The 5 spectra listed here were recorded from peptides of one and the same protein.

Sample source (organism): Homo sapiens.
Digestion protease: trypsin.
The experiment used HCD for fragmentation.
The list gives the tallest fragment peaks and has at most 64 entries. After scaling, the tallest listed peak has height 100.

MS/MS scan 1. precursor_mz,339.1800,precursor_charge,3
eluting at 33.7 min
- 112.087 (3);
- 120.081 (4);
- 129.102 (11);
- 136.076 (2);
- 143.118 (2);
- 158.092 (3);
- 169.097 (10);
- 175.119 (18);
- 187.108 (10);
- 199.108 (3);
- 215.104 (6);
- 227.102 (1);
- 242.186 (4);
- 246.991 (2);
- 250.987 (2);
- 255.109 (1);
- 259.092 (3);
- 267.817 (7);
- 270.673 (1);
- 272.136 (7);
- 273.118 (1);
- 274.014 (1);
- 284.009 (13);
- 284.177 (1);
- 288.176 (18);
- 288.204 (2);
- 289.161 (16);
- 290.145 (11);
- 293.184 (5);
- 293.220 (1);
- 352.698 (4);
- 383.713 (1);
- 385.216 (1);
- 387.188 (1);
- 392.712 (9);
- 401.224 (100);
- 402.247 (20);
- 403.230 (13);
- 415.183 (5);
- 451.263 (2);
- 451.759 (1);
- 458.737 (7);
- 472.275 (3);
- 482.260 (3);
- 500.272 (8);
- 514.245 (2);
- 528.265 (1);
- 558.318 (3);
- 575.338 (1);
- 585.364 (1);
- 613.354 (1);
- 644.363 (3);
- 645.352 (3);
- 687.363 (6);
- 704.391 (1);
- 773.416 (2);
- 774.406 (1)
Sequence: VDPEMRIR
Estimated confidence: good
Annotation: 112.09: imm(R-NH3), 158.09: y1-NH3+, 175.12: y1+, 187.11: a2+, 199.11: internal PE-CO, 215.10: b2+, 227.10: internal PE, 267.82: y6+++, 288.18: y4++, 288.20: y2+, 352.70: y5++, 392.71: y6-NH3++, 401.22: y6++, 458.74: y7++, 514.25: internal PEMR, 558.32: y4-NH3+, 687.36: y5-NH3+, 704.39: y5+
Probable second peptide in the scan: LKEEILNR, charge 3, m/z 338.87; its peaks: 242.19: b2+, 289.16: y2+, 402.25: y3+, 500.27: b4+, 613.35: b5+, 773.42: y6+

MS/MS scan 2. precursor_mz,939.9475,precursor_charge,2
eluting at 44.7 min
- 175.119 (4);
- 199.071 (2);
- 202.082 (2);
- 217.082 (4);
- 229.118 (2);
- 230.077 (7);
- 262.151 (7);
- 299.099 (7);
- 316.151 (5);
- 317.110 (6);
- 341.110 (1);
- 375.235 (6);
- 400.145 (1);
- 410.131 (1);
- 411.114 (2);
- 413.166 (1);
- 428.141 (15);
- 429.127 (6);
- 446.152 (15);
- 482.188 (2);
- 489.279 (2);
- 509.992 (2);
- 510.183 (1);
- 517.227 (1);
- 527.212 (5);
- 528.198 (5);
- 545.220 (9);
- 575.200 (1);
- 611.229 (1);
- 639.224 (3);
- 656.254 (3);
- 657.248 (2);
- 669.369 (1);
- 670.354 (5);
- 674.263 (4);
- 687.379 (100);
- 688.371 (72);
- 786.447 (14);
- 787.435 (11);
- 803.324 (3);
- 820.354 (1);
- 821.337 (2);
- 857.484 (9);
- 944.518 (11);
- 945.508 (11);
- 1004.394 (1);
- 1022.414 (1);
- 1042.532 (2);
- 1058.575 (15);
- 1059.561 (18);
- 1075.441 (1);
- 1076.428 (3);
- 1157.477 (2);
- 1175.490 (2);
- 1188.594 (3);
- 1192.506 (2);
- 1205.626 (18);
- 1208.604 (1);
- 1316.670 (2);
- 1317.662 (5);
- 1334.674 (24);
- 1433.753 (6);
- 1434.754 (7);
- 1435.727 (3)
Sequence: DNSEVQ(+0.98)FNSAVPTNLSR
Estimated confidence: firm
Annotation: 175.12: y1+, 199.07: internal SE-H2O, 202.08: a2+, 217.08: internal SE, 229.12: internal EV, 230.08: b2+, 262.15: y2+, 299.10: b3-H2O+, 316.15: internal SEV, 317.11: b3+, 375.24: y3+, 428.14: b4-H2O+, 429.13: b4-NH3+, 446.15: b4+, 489.28: y4+, 517.23: a5+, 527.21: b5-H2O+, 528.20: b5-NH3+, 545.22: b5+, 656.25: b6-H2O+, 669.37: y6-H2O+, 670.35: y6-NH3+, 674.26: b6+, 687.38: y6+, 786.45: y7+, 803.32: b7-H2O+, 821.34: b7+, 857.48: y8+, 944.52: y9+, 1004.39: b9-H2O+, 1022.41: b9+, 1075.44: b10-H2O+, 1175.49: b11-NH3+, 1188.59: y11-NH3+, 1192.51: b11+, 1205.63: y11+, 1316.67: y12-H2O+, 1334.67: y12+

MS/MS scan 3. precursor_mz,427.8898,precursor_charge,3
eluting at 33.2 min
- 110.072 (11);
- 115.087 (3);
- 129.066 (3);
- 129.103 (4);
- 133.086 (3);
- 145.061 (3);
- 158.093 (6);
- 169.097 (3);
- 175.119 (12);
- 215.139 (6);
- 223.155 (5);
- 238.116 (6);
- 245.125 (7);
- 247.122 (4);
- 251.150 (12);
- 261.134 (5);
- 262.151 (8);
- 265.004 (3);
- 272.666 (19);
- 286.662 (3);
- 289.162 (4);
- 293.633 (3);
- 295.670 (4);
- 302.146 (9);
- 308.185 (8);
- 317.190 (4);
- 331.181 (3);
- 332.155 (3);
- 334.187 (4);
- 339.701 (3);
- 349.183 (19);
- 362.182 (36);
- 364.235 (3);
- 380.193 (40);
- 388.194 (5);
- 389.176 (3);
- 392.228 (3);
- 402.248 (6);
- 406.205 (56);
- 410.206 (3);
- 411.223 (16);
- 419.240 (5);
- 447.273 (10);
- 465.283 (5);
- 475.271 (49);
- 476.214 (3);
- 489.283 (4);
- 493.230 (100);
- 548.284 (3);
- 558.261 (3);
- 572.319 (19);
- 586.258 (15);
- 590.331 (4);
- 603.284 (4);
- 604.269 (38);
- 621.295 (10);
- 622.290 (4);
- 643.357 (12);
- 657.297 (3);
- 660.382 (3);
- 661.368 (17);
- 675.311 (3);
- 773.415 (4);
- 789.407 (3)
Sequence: Q(+0.98)IHLPAQSGSSR
Estimated confidence: firm
Annotation: 110.07: imm(H), 145.06: internal SG, 158.09: y1-NH3+, 169.10: internal PA, 175.12: y1+, 215.14: a2+, 223.16: internal IH-CO, 238.12: y5-H2O++, 245.13: y2-NH3+, 247.12: y5++, 251.15: internal IH, 262.15: y2+, 286.66: b5-H2O++, 295.67: b5++, 302.15: y6-H2O++, 332.16: y3-NH3+, 349.18: y3+, 362.18: b3-H2O+, 364.24: internal IHL, 380.19: b3+, 388.19: y4-H2O+, 389.18: y4-NH3+, 406.21: y4+, 419.24: internal HLPA, 475.27: b4-H2O+, 476.21: y5-NH3+, 572.32: b5-H2O+, 590.33: b5+, 603.28: y6-H2O+, 604.27: y6-NH3+, 621.30: y6+, 643.36: b6-H2O+, 661.37: b6+, 675.31: y7-NH3+

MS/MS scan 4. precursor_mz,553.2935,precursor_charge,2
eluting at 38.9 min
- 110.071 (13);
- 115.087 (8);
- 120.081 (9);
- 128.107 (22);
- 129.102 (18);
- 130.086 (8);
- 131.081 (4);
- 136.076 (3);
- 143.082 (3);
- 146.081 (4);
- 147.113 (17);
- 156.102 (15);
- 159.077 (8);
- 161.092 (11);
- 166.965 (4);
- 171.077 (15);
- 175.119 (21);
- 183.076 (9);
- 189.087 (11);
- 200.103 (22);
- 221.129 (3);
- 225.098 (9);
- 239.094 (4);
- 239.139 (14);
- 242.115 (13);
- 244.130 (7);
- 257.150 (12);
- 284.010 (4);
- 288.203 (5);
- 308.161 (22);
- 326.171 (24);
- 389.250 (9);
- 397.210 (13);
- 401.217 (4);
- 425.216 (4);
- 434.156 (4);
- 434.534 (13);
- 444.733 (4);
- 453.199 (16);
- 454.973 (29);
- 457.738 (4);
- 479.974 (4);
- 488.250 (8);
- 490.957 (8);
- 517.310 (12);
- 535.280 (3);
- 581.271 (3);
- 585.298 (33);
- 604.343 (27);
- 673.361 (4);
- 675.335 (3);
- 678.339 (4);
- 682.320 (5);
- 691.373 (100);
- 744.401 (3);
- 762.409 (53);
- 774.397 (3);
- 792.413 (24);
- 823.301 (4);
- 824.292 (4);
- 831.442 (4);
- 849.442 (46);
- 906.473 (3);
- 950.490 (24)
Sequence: (+42.01)-ITSASSQTLR
Estimated confidence: good
Annotation: 128.11: a1+, 131.08: internal SA-CO, 156.10: b1+, 159.08: internal SA, 161.09: internal TS-CO, 171.08: internal TS-H2O, 175.12: y1+, 189.09: internal TS, 239.14: b2-H2O+, 257.15: b2+, 288.20: y2+, 326.17: b3-H2O+, 389.25: y3+, 397.21: b4-H2O+, 517.31: y4+, 604.34: y5+, 673.36: y6-H2O+, 691.37: y6+, 744.40: y7-H2O+, 762.41: y7+, 849.44: y8+, 950.49: y9+

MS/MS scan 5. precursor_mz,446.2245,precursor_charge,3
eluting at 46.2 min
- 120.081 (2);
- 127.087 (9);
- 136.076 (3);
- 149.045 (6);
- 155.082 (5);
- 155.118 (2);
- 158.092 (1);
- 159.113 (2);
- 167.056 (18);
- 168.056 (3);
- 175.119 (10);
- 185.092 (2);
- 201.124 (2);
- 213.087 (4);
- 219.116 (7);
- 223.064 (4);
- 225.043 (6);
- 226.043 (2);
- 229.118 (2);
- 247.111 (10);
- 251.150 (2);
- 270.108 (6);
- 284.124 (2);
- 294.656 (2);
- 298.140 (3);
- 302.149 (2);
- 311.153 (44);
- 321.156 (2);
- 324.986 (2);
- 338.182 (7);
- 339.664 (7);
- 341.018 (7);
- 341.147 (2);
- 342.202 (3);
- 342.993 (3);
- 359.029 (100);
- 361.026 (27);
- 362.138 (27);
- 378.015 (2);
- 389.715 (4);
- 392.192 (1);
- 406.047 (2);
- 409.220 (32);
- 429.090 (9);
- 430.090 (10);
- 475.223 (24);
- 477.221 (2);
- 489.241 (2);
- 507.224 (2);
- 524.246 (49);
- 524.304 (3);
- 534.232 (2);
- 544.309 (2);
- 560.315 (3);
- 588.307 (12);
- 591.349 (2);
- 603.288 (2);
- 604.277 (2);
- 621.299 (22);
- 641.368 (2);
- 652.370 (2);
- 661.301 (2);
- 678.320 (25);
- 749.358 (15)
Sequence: M(+15.99)VDILAGPDAYR
Estimated confidence: firm
Annotation: 127.09: internal GP-CO, 136.08: imm(Y), 155.08: internal GP, 158.09: y1-NH3+, 175.12: y1+, 185.09: internal PD-CO, 201.12: internal DI-CO, 213.09: internal PD, 219.12: a2+, 229.12: internal DI, 247.11: b2+, 270.11: internal GPD, 284.12: internal PDA, 298.14: b3-CH4SO+, 302.15: y5-H2O++, 311.15: y5++, 321.16: y2-NH3+, 338.18: y2+, 339.66: y6++, 341.15: internal AGPD, 342.20: internal DIL, 362.14: b3+, 392.19: y3-NH3+, 409.22: y3+, 475.22: b4+, 507.22: y4-NH3+, 524.25: y4+, 524.30: b5-CH4SO+, 560.32: a5+, 588.31: b5+, 603.29: y5-H2O+, 604.28: y5-NH3+, 621.30: y5+, 652.37: b7-CH4SO+, 661.30: y6-NH3+, 678.32: y6+, 749.36: y7+

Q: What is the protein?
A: Mitochondrial tRNA methylthiotransferase CDK5RAP1 (CDK5RAP1, Q96SZ6).

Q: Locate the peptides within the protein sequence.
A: MVDILAGPDAYR (198-209), DNSEVQFNSAVPTNLSR (323-339), VDPEMRIR (364-371), QIHLPAQSGSSR (397-408), ITSASSQTLR (576-585).

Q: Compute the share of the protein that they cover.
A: 59/601 residues (10%).